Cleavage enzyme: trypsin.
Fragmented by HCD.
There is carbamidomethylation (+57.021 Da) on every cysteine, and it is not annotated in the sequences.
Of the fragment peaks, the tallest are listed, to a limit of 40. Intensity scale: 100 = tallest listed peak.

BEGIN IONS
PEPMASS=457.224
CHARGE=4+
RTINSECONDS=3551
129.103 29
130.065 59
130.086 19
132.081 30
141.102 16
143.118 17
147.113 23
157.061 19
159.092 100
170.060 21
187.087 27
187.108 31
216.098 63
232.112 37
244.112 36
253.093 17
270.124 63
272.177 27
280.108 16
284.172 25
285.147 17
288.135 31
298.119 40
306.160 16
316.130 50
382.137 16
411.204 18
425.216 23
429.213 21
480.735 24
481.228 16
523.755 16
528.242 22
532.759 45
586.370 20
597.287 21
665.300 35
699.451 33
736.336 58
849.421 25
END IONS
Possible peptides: {"EWIWFSQIAHDEHK": "99%"}
Mods: none | Molecular formula: C86H116N22O23 | Theoretical neutral mass: 1824.8584 Da | Share of listed intensity explained: 59% | Neutral mass: 1824.867 Da
Peak labels:
y(1)-H2O 129.103
y(1)-NH3 130.086
y(1) 147.113
imm(W) 159.092
internal-SQ 216.098
internal-HD 253.093
y(2) 284.172
a(2) 288.135
b(2)-H2O 298.119
b(2) 316.130
internal-HDE 382.137
b(3)-H2O 411.204
y(7)++ 425.216
b(3) 429.213
y(8)-NH3++ 480.735
y(9)-H2O++ 523.755
y(4) 528.242
y(9)++ 532.759
b(4)-H2O 597.287
y(5) 665.300
y(6) 736.336
y(7) 849.421